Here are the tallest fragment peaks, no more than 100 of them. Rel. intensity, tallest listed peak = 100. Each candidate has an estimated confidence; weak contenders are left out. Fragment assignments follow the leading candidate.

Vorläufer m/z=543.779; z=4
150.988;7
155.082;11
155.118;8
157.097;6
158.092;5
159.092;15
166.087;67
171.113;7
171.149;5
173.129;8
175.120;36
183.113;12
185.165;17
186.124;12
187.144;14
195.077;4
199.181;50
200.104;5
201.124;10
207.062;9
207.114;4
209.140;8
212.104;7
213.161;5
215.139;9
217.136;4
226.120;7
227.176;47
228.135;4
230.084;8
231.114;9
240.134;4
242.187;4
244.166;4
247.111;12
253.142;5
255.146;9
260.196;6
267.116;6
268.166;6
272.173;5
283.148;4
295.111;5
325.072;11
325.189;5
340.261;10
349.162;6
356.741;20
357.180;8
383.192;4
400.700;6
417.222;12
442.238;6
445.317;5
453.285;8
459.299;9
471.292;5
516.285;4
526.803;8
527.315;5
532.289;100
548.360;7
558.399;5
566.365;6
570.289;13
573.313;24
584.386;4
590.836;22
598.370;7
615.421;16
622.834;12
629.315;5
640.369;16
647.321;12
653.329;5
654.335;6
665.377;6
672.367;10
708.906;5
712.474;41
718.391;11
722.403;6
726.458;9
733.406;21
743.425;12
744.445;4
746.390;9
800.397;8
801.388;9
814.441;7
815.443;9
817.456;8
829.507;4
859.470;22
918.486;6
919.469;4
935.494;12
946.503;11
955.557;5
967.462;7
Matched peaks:
mz,ion
175.12,y1
622.83,y10(2+)
672.37,y11(2+)
532.29,y13(3+)
247.11,b2
158.09,y1-17
590.84,y10-64(2+)
640.37,y11-64(2+)
183.11,b2-64
159.09,immonium W
Suggested sequence: VM(+15.99)FSPNHVGAPWLEM(+15.99)IRR
Probability correct: 90%
Molecular formula: C97H150N28O25S2
Bonds covered: 5 of 17
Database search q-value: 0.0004
Protein match: Plastocyanin-like domain-containing protein (NITMOv2_3660, A0A0K2GHG0)
Location: 686-703
Organism: Nitrospira moscoviensis
Precursor neutral mass: 2171.087 Da
Residues the ladder does not order: V1-M2, F3-P5, N6-H7, G9-R17

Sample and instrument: The specimen is from Nitrospira moscoviensis. The sample: strain: M-1; genome: NZ_CP011801.1; material: cells; medium: NOB mineral salts medium with nitrite; setting: membrane bioreactor, steady state; extract: membrane protein fraction (DDM solubilised). enzyme=trypsin. MS instrument: Q Exactive.